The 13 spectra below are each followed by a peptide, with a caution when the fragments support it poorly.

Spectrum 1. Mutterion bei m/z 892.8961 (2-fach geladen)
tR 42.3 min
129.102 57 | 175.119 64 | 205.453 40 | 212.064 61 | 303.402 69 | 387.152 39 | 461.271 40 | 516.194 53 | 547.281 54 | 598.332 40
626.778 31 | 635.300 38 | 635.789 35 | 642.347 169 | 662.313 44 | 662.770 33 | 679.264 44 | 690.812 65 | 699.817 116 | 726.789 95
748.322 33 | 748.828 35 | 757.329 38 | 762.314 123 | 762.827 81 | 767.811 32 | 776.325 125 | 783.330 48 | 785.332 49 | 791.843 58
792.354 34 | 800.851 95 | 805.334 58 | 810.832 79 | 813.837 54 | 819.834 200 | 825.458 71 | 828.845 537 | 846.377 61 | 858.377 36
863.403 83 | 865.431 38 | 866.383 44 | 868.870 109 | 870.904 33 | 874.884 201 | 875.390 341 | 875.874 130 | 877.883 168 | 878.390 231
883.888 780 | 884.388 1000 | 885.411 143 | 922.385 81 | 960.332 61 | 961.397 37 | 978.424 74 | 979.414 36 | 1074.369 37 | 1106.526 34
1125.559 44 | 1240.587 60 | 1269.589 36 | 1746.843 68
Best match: SPSDEYKDNLHQVSK + a calcium ion in place of two protons (+37.947 Da) (site open) - 90%
Protein: mRNA turnover protein 4 homolog (MRTO4, Q9UKD2)
Measured neutral mass: 1783.778 Da
What each peak is:
129.102,y1-18
387.152,b4
461.271,y4
516.194,b5
598.332,y5
626.778,y10-17^2
635.300,y10^2
679.264,b6
690.812,y11-18^2
699.817,y11^2
726.789,b12^2
748.322,y12-18^2
748.828,y12-17^2
757.329,y12^2
767.811,b13-17^2
776.325,b13^2
791.843,y13-18^2
800.851,y13^2
810.832,b14-18^2
819.834,b14^2
825.458,y7
883.888,parent-18^2
884.388,parent-17^2
960.332,b8
961.397,y8-17
978.424,y8
1074.369,b9
1106.526,y9
1269.589,y10

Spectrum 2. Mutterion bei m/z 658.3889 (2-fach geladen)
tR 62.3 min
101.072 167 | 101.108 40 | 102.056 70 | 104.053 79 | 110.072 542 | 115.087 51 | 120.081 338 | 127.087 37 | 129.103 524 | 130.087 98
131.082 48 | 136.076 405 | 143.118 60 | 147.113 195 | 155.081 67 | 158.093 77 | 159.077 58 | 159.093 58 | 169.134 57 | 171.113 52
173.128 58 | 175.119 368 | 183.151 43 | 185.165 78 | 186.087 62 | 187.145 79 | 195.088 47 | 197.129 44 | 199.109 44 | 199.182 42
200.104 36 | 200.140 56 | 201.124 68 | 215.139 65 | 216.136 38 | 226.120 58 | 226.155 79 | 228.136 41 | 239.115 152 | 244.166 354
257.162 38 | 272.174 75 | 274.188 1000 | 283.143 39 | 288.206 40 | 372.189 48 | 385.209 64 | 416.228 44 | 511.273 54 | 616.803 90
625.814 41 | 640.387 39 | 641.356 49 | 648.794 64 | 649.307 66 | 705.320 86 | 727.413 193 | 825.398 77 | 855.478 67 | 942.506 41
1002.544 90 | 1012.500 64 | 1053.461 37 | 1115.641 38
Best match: KALFQPLTPGSR selected as M+1 - 99%
Matched intensity: 20%
Backbone bonds with an ion: 6 of 11
Protein: Protein TASOR (TASOR, Q9UK61)
Measured neutral mass: 1314.763 Da (M+1 peak)
Residues whose order the peaks leave open: K1-A2, P6-T8, P9-S11
What each peak is:
101.072,Q immonium
101.108,a1
120.081,F immonium
158.093,y1-17
175.119,y1
200.140,b2
416.228,y4
727.413,y7
855.478,y8
1002.544,y9
1115.641,y10

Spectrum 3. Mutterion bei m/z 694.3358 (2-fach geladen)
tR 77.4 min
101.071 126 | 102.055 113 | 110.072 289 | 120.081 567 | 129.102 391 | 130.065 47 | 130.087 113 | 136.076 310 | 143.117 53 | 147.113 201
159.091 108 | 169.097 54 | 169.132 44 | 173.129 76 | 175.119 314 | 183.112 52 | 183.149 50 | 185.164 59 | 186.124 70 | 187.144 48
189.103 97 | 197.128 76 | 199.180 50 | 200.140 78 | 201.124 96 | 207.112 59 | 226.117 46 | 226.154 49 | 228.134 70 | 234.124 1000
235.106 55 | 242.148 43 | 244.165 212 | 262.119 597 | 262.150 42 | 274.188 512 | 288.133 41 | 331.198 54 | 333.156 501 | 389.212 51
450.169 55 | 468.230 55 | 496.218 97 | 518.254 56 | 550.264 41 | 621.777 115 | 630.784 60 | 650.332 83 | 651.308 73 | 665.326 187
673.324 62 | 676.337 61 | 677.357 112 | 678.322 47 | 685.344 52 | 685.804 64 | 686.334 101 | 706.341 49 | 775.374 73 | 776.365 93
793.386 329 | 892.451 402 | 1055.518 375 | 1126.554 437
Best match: (cam)-GFAYVQFEDVR - 70%; something unlisted - 30%
Measured neutral mass: 1386.657 Da
What each peak is:
101.071,Q immonium
102.055,E immonium
120.081,F immonium
136.076,Y immonium
175.119,y1
200.140,internal VQ-28
207.112,internal AY-28
228.134,internal VQ
234.124,a2
235.106,internal AY
262.119,b2
274.188,y2
333.156,b3
389.212,y3
496.218,b4
518.254,y4
665.326,y5
775.374,y6-18
776.365,y6-17
793.386,y6
892.451,y7
1055.518,y8
1126.554,y9

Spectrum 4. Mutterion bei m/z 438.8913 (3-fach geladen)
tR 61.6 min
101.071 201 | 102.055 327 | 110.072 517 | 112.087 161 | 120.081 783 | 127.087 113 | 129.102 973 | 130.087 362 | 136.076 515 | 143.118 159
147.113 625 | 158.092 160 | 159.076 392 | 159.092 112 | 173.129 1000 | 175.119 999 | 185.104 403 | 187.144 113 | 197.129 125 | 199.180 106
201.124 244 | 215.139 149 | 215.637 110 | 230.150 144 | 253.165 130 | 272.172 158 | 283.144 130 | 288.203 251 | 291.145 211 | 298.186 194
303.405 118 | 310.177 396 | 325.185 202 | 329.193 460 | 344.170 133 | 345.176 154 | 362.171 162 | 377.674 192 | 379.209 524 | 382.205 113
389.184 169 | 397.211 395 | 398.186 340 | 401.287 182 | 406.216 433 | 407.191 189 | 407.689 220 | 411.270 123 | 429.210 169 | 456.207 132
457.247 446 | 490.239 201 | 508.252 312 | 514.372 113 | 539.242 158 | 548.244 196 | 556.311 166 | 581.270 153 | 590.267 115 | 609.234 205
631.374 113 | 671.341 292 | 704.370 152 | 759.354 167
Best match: TKDIE(cam)DVFYK - 65%; something unlisted - 35%
Measured neutral mass: 1313.652 Da
What each peak is:
120.081,F immonium
129.102,y1-18
130.087,y1-17
136.076,Y immonium
147.113,y1
230.150,b2
310.177,y2
345.176,b3
362.171,internal DVF
429.210,y6^2
457.247,y3
556.311,y4
671.341,y5
759.354,b6

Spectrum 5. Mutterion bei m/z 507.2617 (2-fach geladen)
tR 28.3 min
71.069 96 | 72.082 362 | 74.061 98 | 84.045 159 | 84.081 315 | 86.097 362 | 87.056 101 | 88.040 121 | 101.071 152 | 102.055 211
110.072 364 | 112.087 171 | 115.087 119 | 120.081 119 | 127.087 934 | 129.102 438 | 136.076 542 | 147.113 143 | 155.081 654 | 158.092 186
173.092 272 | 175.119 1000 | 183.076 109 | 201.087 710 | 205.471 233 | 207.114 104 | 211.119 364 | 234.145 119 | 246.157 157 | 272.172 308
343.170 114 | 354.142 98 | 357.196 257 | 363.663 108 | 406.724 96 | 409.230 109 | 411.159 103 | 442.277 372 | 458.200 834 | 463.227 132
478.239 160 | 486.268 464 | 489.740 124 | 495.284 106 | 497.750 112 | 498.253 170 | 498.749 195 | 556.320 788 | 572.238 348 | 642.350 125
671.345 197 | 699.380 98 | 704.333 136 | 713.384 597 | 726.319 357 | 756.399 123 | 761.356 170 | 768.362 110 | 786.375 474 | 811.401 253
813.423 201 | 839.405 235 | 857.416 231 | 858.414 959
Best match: ARDDNPGLR - 90%
Error: +3.8 ppm
Matched intensity: 39%
Backbone bonds with an ion: 6 of 8
Measured neutral mass: 1012.509 Da
Residues whose order the peaks leave open: A1-R2, P6-G7
What each peak is:
86.097,L/I immonium
87.056,N immonium
88.040,D immonium
112.087,R-17 immonium
158.092,y1-17
175.119,y1
211.119,b2-17
343.170,b3
363.663,b7^2
442.277,y4
458.200,b4
463.227,y8-17^2
498.253,parent-18^2
498.749,parent-17^2
556.320,y5
572.238,b5
671.345,y6
726.319,b7
768.362,y7-18
786.375,y7
811.401,a8
839.405,b8

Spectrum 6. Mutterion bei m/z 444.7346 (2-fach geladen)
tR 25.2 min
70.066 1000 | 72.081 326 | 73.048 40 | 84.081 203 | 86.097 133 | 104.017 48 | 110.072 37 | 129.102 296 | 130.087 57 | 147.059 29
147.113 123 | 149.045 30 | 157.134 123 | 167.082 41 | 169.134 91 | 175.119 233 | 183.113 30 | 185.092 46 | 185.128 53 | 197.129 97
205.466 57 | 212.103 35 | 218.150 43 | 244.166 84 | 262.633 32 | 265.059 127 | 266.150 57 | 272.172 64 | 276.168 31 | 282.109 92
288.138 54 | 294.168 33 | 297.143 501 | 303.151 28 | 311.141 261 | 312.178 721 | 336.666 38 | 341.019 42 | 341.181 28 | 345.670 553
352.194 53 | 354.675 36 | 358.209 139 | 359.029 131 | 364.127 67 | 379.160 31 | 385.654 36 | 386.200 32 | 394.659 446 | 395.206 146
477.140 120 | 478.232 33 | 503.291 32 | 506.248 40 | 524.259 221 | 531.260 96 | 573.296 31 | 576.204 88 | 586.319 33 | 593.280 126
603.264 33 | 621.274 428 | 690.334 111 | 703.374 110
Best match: unassigned
Measured neutral mass: 887.455 Da

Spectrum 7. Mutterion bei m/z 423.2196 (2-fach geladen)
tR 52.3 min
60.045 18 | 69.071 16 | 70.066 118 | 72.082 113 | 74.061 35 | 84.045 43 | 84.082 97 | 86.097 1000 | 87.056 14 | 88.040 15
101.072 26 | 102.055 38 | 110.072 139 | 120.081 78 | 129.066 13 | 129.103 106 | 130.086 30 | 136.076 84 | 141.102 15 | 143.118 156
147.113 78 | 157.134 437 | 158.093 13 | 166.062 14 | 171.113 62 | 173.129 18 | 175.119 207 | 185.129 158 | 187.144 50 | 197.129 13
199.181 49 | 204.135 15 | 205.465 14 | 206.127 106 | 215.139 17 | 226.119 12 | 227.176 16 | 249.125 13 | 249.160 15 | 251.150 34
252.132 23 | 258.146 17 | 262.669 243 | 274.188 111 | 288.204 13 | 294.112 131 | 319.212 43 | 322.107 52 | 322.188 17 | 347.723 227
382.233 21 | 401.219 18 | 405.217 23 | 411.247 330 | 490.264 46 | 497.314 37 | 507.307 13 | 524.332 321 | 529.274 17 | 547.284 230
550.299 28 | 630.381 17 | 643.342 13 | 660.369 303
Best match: C(triox)GIIHVR - 90%
Error: +2.5 ppm
Matched intensity: 56%
Backbone bonds with an ion: 6 of 6
Protein: Serrate RNA effector molecule homolog (SRRT, Q9BXP5)
Measured neutral mass: 844.425 Da
Residues whose order the peaks leave open: none
What each peak is:
72.082,V immonium
86.097,L/I immonium
110.072,H immonium
143.118,internal GI-28
158.093,y1-17
171.113,internal GI
175.119,y1
199.181,internal II-28
227.176,internal II
251.150,internal IH
262.669,y4^2
274.188,y2
294.112,a3
319.212,y5^2
322.107,b3
347.723,y6^2
411.247,y3
507.307,y4-17
524.332,y4

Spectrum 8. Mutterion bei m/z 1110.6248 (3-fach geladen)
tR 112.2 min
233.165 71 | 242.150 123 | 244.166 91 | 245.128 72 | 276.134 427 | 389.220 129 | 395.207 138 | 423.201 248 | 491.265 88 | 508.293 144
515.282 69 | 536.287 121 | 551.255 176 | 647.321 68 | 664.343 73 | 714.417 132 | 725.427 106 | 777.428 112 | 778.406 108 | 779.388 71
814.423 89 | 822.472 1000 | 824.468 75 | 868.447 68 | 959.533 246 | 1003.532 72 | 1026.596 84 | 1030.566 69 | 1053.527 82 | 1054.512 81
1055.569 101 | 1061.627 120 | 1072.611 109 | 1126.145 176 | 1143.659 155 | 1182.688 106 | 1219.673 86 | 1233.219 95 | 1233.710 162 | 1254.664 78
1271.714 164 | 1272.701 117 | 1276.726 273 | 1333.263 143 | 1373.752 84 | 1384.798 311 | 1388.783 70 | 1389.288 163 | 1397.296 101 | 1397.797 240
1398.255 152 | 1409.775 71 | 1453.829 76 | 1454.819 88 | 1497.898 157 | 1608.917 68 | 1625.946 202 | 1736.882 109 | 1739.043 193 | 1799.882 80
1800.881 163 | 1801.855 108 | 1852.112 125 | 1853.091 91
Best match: GFAFIQLSTIEAAQLLQ(-nh3)ILQALHPPLTIDGK - 25%; GFAFIQLSTIEAAQLLQILQ(-nh3)ALHPPLTIDGK - 10%; something unlisted - 65%
Positional isomers that this scan does not fully resolve.
Measured neutral mass: 3328.853 Da
What each peak is under the best match:
242.150,internal IQ
276.134,b3
389.220,internal FIQ
395.207,a4
423.201,b4
508.293,a5
515.282,y5-18
536.287,b5
647.321,b6-17
664.343,b6
725.427,y7-18
777.428,b7
822.472,y8-18
959.533,y9-18
1026.596,y19^2
1072.611,y10-18
1143.659,y11-18
1233.710,y23^2
1271.714,y12-18
1272.701,y12-17
1384.798,y13-18
1388.783,y26-18^2
1389.288,y26-17^2
1397.797,y26^2
1497.898,y14-18
1608.917,y15-18
1853.091,y17

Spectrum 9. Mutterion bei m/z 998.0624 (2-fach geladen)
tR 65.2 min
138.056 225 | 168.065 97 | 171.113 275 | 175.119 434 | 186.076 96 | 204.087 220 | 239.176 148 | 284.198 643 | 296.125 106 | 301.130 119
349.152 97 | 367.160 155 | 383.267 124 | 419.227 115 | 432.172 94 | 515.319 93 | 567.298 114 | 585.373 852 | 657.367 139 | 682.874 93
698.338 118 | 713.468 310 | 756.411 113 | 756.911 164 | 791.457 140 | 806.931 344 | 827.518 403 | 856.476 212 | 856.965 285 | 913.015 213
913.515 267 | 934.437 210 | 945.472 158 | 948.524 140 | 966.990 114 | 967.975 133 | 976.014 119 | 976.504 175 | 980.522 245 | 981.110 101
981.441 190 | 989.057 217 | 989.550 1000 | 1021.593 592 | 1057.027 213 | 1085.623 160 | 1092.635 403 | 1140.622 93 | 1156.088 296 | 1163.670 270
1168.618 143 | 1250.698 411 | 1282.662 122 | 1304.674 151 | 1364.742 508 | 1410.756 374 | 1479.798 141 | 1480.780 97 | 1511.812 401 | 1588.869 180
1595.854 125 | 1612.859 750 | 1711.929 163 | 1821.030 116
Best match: VALVTFNSAAH(cam)NKPSLIR - 90%
Error: +2.1 ppm
Matched intensity: 67%
Backbone bonds with an ion: 14 of 17
Protein: Cullin-associated NEDD8-dissociated protein 1 (CAND1, Q86VP6)
Measured neutral mass: 1994.110 Da
Residues whose order the peaks leave open: P14-I17
What each peak is:
171.113,b2
175.119,y1
284.198,b3
349.152,internal FNS
383.267,b4
585.373,y5
682.874,y12^2
713.468,y6
756.411,y13^2
756.911,y13^2 M+1
806.931,y14^2
827.518,y7
856.476,y15^2
913.015,y16^2
913.515,y16^2 M+1
948.524,y17^2
989.057,parent-18^2
989.550,parent-17^2
1021.593,y8
1092.635,y9
1140.622,a11
1163.670,y10
1168.618,b11
1250.698,y11
1282.662,b12
1364.742,y12
1410.756,b13
1511.812,y13
1595.854,y14-17
1612.859,y14
1711.929,y15

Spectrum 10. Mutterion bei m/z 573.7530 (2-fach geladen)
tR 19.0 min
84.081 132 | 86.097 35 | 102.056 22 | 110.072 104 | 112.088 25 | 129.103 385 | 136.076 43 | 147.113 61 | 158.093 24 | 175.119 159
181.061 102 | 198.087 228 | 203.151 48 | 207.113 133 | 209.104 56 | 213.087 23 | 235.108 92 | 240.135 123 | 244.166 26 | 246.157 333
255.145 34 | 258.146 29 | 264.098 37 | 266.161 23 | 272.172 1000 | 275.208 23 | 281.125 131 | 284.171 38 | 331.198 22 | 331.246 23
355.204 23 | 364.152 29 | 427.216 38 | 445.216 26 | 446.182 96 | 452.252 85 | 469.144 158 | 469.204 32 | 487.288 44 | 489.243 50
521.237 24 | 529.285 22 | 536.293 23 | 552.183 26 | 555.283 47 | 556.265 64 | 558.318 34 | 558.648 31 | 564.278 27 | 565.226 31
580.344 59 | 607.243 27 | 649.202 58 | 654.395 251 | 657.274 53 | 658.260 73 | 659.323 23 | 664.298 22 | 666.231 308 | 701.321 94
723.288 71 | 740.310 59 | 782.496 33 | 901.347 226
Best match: C(cam)R(me)DPDQDAR - 55%; C(cam)RD(me)PDQDAR - 35%
Positional isomers that this scan does not fully resolve.
Protein: Cytoplasmic dynein 2 intermediate chain 1 (DYNC2I1, Q8WVS4)
Measured neutral mass: 1145.491 Da
What each peak is under the best match:
112.088,R-17 immonium
158.093,y1-17
175.119,y1
246.157,y2
446.182,b3
489.243,y4
658.260,b5
701.321,y6
901.347,b7

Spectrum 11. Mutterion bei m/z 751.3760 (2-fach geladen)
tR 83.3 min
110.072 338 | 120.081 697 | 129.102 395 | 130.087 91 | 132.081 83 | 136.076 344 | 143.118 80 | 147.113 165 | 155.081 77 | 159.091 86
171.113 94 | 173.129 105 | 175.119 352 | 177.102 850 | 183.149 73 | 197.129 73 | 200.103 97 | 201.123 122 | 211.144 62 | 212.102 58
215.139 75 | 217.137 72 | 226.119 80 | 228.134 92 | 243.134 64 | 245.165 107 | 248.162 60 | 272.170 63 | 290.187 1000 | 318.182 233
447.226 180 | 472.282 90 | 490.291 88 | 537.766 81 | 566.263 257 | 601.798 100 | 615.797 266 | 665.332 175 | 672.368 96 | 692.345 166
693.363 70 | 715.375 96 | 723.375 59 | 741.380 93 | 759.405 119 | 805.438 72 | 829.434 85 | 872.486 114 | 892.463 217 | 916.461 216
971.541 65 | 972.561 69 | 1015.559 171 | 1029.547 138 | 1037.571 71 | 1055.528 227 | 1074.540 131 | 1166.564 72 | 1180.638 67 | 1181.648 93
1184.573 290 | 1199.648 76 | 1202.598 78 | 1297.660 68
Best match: (cam)-FLEYSISDEITK - 85%; something unlisted - 15%
Error: +1.8 ppm
Matched intensity: 56%
Backbone bonds with an ion: 9 of 11
Protein: Mini-chromosome maintenance complex-binding protein (MCMBP, Q9BTE3)
Measured neutral mass: 1500.737 Da
Residues whose order the peaks leave open: S7-D8, E9-I10
What each peak is:
120.081,F immonium
129.102,y1-18
130.087,y1-17
136.076,Y immonium
147.113,y1
173.129,internal SI-28
177.102,a1
197.129,internal IT-18
201.123,internal SI
215.139,internal IT
243.134,internal LE
248.162,y2
290.187,a2
318.182,b2
447.226,b3
472.282,y4-18
490.291,y4
692.345,y6
805.438,y7
892.463,y8
1055.528,y9
1166.564,y10-18
1184.573,y10
1297.660,y11

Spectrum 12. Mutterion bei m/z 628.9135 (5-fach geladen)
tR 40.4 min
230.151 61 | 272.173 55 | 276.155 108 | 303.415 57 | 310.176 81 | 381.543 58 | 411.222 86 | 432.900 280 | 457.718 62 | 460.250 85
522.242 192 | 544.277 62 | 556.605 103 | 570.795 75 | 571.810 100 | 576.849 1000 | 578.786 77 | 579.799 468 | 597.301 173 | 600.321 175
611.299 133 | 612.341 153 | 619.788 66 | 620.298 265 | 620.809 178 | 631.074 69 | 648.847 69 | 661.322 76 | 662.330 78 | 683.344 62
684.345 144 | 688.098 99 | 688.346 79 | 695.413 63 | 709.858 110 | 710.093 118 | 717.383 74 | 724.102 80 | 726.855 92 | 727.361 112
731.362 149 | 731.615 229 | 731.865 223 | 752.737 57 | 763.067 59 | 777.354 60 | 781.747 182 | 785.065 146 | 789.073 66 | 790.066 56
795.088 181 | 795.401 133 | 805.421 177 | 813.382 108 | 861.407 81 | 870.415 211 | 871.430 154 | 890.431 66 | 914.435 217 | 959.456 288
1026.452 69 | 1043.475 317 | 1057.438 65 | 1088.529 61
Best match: VAPLWHSSSEVISM(ox)ADRTLETESHGLDR selected as M+1 - 70%; VAPLW(ox)HSSSEVISMADRTLETESHGLDR selected as M+1 - 15%; something unlisted - 15%
Positional isomers that this scan does not fully resolve.
Protein: Signal-induced proliferation-associated 1-like protein 1 (SIPA1L1, O43166)
Measured neutral mass: 3139.531 Da (M+1 peak)
What each peak is under the best match:
457.718,y8^2
460.250,y4
522.242,y9^2
578.786,y10^2
597.301,y5
620.298,y11-18^2
684.345,y6
688.346,b13-18^2
813.382,y7
914.435,y8
1026.452,y9-17
1043.475,y9

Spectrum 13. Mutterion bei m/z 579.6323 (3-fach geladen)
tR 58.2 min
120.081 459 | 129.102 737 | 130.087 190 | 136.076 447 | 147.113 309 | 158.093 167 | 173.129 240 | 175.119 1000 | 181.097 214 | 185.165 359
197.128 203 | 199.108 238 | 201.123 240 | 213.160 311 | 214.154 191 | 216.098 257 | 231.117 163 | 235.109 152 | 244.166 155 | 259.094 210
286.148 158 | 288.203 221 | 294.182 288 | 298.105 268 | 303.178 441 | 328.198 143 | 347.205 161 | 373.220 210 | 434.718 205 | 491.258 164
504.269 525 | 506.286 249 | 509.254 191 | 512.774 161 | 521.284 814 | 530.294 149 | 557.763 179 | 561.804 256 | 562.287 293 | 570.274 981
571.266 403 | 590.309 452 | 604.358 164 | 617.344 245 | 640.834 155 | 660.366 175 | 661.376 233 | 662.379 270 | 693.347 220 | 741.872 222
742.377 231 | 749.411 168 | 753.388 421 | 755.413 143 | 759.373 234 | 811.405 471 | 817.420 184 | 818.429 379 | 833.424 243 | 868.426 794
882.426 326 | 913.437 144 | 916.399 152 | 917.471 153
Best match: EEVVTPTLPEH(cam)TATR - 50%; EEVVTPTLPE(cam)HTATR - 25%; something unlisted - 25%
Positional isomers that this scan does not fully resolve.
Measured neutral mass: 1735.875 Da
What each peak is under the best match:
158.093,y1-17
175.119,y1
259.094,b2
347.205,y3
434.718,y7^2
491.258,y8^2
590.309,y10^2
640.834,y11^2
868.426,y7

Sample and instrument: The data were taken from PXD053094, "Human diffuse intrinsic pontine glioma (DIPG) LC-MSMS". Taxonomy: Homo sapiens. Sample details: material: anti-Flag immunoprecipitate from whole-cell lysate; extract: Flag affinity pull-down, SDS-PAGE gel bands. Proteolytic enzyme: trypsin. The peptide ions were fragmented by HCD; the mass spectrometer was Q Exactive HF.